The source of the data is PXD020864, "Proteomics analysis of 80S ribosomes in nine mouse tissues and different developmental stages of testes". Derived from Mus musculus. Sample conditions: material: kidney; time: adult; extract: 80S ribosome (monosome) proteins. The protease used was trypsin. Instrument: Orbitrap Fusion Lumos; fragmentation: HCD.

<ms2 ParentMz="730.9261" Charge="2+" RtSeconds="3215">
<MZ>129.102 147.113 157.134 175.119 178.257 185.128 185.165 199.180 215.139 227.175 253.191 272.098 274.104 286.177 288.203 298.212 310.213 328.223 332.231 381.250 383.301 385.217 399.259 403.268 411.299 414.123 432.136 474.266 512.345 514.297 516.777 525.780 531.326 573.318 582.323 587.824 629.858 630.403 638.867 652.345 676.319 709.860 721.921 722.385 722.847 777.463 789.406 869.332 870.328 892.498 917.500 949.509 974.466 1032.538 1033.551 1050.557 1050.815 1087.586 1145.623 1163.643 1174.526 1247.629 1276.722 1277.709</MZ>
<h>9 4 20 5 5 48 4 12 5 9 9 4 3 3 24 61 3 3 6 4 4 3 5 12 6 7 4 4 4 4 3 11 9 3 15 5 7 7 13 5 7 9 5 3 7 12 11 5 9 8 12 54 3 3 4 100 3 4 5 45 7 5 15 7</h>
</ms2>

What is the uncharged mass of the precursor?
1459.838 Da [(m/z − 1.00728) × 2].

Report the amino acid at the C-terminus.
Lysine [K].

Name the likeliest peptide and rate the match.
ALLLTGDFVQAGKK
Posterior probability: 99%

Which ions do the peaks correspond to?
147.113 y1, 332.231 y3, 403.268 y4, 531.326 y5, 777.463 y7, 892.498 y8, 949.509 y9, 1050.557 y10, 525.780 y10(2+), 1163.643 y11, 582.323 y11(2+), 1276.722 y12, 638.867 y12(2+), 185.128 b2, 298.212 b3, 411.299 b4, 512.345 b5, 129.102 y1-H2O, 514.297 y5-NH3, 1032.538 y10-H2O, 516.777 y10-H2O(2+), 1145.623 y11-H2O, 573.318 y11-H2O(2+), 629.858 y12-H2O(2+), 157.134 a2, 383.301 a4, 721.921 precursor-H2O(2+), 199.180 int LL-CO, 215.139 int LT, 227.175 int LL, 274.104 int TGD, 310.213 int LLT-H2O, 328.223 int LLT, 385.217 int QAGK

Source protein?
Large ribosomal subunit protein mL46 (Mrpl46, Q9EQI8), residues 234 to 247.

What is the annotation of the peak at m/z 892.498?
The ion observed at m/z 892.498 is y8. It represents the last 8 residues (DFVQAGKK), charge 1+.

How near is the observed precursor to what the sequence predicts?
Expected m/z 730.9272; deviation -1.5 ppm.

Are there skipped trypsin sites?
The count is 1, after K13.